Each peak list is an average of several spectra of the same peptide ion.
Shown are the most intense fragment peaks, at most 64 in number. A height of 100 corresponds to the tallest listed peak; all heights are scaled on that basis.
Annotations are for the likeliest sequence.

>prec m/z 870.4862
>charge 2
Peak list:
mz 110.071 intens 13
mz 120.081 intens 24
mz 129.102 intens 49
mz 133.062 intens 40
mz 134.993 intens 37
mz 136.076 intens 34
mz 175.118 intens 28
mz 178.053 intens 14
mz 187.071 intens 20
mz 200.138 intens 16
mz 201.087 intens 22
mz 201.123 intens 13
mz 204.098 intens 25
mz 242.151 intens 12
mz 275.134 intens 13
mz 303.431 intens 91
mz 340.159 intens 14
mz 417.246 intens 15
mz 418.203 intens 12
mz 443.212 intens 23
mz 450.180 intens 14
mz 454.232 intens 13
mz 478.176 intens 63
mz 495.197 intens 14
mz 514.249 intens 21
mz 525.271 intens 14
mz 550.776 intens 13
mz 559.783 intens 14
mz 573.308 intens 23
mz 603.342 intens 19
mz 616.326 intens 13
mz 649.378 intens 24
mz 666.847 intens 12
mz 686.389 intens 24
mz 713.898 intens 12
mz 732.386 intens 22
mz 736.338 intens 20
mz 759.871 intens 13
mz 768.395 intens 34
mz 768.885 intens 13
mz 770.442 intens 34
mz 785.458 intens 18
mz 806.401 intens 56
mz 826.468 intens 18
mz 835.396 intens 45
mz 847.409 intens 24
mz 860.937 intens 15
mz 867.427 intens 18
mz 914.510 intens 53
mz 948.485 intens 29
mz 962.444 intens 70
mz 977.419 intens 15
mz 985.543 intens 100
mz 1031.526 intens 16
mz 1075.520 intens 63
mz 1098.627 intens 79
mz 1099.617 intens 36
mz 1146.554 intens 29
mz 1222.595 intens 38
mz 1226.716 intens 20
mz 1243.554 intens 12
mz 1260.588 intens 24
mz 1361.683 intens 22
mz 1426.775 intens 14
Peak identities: 175.118 y1; 201.087 b2; 443.212 b4; 514.249 b5; 573.308 y6; 649.378 y13++; 686.389 y7; 713.898 y14++; 770.442 y15++; 785.458 y8; 826.468 b8; 914.510 y9; 985.543 y10; 1098.627 y11; 1099.617 y11 M+1; 1226.716 y12; 1426.775 y14
Peptide: AELEAKLAEVLAAANAR
Match confidence: 99%
Mods: none; Elemental formula: C75H130N22O25; Protein: Large ribosomal subunit protein bL9 (rplI, P0A7R1); Taxon: Escherichia coli; Order not shown by the fragments: A1-E2, A12-A16

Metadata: organism=Escherichia coli. For these spectra the fragmentation method was HCD.